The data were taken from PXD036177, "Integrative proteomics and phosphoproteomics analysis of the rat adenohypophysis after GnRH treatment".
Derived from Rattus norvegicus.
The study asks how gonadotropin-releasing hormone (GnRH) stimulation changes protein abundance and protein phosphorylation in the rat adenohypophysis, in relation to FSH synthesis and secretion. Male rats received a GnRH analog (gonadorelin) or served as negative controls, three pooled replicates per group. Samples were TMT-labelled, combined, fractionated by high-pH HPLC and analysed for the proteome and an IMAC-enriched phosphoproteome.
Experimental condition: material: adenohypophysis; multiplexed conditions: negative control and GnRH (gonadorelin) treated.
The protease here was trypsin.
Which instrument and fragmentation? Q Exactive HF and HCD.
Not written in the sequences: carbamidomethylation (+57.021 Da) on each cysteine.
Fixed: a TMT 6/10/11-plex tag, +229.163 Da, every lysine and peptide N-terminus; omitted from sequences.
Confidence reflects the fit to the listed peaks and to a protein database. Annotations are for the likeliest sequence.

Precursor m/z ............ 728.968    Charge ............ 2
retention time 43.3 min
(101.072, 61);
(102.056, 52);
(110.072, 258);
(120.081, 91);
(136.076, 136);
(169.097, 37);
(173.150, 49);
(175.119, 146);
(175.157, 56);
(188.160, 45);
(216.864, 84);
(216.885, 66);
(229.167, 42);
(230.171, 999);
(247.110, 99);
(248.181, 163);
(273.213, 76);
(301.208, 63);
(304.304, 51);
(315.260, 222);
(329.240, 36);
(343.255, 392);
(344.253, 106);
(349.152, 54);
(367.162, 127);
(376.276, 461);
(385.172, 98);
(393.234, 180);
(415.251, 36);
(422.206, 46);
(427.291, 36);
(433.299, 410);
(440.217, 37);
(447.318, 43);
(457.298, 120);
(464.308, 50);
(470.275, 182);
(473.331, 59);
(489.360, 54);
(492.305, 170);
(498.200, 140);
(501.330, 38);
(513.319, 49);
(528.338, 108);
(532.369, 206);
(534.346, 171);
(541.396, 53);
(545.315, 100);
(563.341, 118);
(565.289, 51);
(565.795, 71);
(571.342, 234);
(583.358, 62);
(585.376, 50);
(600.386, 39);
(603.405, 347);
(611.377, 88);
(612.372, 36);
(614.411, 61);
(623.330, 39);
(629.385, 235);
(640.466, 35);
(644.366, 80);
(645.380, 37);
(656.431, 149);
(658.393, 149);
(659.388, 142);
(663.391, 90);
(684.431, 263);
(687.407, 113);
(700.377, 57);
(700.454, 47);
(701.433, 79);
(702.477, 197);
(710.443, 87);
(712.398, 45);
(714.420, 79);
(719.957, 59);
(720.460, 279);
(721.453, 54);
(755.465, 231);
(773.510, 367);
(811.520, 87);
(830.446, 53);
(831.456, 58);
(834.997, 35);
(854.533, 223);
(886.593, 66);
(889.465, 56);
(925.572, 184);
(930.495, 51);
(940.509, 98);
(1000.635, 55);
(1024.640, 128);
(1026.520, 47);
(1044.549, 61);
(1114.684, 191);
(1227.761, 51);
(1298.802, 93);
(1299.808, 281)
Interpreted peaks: 376.276 (y1 +K) | 433.299 (y2 +G) | 532.369 (y3 +V) | 603.405 (y4 +A) | 702.477 (y5 +V) | 773.510 (y6 +A) | 886.593 (y7 +I) | 1000.635 (y8 +N) | 1114.684 (y9 +N) | 343.255 (b1 +I) | 457.298 (b2 +N) | 571.342 (b3 +N) | 684.431 (b4 +I) | 755.465 (b5 +A) | 854.533 (b6 +V) | 925.572 (b7 +A) | 1024.640 (b8 +V) | 315.260 (a1) | 656.431 (a4) | 719.957 (precursor-H2O²⁺) | 720.460 (precursor-NH3²⁺) | 230.171 (cleaved tag)
Rank 1: INNIAVAVGK 99%
Formula: C60[13C]8H119N15[15N]2O17
Intensity explained: 47%
Taxon: Rattus norvegicus